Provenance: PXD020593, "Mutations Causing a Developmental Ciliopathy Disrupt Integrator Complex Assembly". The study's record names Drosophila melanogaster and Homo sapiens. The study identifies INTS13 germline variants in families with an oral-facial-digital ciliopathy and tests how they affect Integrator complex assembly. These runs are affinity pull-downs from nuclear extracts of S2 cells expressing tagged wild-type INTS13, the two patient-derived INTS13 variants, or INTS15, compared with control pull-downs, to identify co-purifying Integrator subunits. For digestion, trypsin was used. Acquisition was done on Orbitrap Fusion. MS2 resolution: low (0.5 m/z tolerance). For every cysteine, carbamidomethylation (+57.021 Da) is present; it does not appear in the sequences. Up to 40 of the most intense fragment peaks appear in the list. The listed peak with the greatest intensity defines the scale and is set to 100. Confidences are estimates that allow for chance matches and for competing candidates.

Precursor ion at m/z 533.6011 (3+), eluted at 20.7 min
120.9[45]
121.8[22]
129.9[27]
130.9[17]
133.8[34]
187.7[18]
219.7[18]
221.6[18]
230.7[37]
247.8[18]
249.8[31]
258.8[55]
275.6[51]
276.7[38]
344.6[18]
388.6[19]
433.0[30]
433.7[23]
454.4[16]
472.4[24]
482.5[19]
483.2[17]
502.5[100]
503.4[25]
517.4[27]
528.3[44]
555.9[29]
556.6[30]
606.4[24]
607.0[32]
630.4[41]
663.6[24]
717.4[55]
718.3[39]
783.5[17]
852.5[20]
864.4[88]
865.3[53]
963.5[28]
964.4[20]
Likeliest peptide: CNLTFVFSKPEEK [0.99]
Molecular formula: C72H111N17O22S; Intensity explained: 42%; Backbone bonds with an ion: 7 of 12; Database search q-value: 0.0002
Fragment annotation: y(4) 502.5, y(5) 630.4, y(6) 717.4, y(7) 864.4, y(7)(2+) 433.0, y(8) 963.5, y(8)(2+) 482.5, y(9)(2+) 555.9, y(10)(2+) 606.4, b(4)-NH3 472.4, y(4) 13C 503.4, y(7) 13C 865.3, y(8) 13C 964.4